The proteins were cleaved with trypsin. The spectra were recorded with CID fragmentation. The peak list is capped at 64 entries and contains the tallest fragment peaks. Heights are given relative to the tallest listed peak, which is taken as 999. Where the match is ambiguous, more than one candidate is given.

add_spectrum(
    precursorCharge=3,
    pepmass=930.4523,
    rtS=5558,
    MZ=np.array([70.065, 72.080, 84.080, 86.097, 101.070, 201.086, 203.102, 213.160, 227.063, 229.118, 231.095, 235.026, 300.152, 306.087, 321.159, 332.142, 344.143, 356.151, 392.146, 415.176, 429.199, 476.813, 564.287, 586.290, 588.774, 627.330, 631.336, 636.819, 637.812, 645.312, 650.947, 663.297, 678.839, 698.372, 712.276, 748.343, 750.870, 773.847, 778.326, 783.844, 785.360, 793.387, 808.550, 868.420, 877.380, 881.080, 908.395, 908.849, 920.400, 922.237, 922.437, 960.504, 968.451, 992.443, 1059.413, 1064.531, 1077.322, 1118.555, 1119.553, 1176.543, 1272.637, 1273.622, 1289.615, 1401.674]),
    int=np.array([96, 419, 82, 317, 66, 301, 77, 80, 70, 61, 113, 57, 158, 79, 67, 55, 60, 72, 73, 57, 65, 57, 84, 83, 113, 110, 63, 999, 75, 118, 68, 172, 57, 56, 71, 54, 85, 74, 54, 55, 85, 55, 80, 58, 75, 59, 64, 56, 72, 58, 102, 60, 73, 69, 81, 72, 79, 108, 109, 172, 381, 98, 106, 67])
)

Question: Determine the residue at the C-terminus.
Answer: Residue: arginine (R).

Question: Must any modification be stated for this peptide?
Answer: None to report.

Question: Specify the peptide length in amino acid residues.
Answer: A total of 25 residues.

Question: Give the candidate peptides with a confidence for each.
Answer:
1. AEVEAYDIDAVLVEPGPVETQFNQR, probability 90%

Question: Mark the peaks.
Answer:
636.819  y11²⁺
72.080  imm V
1272.637  y11
86.097  imm L/I
201.086  b2
1176.543  b11
663.297  b6
300.152  b3
231.095  int(ET)
1119.553  y9+i
1118.555  y9
1289.615  b12
922.437  y7
70.065  imm P
750.870  y13²⁺
564.287  y4
213.160  int(VL)
203.102  int(ET-CO)
1401.674  y12
101.070  imm Q
429.199  b4
229.118  int(EV)
344.143  int(DID)
793.387  y6
778.326  b7

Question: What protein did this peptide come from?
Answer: SDR family oxidoreductase (yusZ4, I3R2E7), residues 162 to 186.

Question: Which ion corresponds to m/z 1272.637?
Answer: The ion at m/z 1272.637 is y11, corresponding to the last 11 residues (PGPVETQFNQR), charge 1+.

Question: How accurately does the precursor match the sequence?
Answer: Calc. m/z 930.4591, error -7.3 ppm.

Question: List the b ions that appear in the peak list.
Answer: b2, b3, b4, b6, b7, b11 and b12.